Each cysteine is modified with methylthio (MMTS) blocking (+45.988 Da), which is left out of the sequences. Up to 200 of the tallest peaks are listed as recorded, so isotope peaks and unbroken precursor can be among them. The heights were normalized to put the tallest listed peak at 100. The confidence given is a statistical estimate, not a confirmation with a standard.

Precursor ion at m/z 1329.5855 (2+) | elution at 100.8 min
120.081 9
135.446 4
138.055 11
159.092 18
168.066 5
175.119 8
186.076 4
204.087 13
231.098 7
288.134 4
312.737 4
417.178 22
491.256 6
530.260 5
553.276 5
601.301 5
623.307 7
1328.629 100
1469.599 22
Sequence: TEWIAANTDQQYWDSETQTSQR
Probability: 0.90
Intensity explained: 28%
Ion assignments:
b3: 417.178
immonium W: 159.092
y1: 175.119
b2: 231.098
y4: 491.256
b4: 530.260
b5: 601.301

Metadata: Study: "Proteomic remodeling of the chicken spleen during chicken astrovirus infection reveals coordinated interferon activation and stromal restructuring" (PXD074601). Sample: Gallus gallus. Sample details: strain: specific-pathogen-free White Leghorn; material: spleen; time: 4 days post-infection. Protease for the digest: trypsin. Acquisition instrument: Q Exactive.